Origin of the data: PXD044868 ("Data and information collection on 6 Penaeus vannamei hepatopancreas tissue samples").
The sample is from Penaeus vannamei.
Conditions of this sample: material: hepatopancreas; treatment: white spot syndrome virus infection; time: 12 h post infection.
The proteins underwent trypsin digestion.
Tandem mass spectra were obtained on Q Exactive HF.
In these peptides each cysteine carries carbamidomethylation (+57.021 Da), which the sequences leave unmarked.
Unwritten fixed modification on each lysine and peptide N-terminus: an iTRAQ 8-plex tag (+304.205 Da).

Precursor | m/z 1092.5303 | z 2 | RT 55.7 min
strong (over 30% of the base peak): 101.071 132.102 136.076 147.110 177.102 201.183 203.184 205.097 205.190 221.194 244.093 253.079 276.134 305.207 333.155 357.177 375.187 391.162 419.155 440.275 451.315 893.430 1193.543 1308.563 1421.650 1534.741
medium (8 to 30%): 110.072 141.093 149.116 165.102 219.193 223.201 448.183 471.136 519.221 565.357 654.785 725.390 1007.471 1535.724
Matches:
  FYYDNADDLLAGFQDL (confidence 99%)
Chemical formula: C94[13C]7H142N21[15N]O32 | Precursor error: +4.3 ppm | Intensity explained: 47% | Bond coverage: 8 of 15 | Protein: DUF885 domain-containing protein (C7M84_006195, A0A423TFI1) | Residues: 369-384 | Taxon: Penaeus vannamei | Order not fixed by the main ion series: F1-D4, A6-D7, A11-F13, Q14-D15
Ion assignments: [(101.07, "immonium Q"), (132.10, "y1"), (136.08, "immonium Y"), (276.13, "AGF internal"), (333.16, "GFQ internal"), (357.18, "y3-H2O"), (375.19, "y3"), (391.16, "FQD internal"), (448.18, "GFQD internal"), (893.43, "b4"), (1007.47, "b5"), (1193.54, "b7"), (1308.56, "b8"), (1421.65, "b9"), (1534.74, "b10")]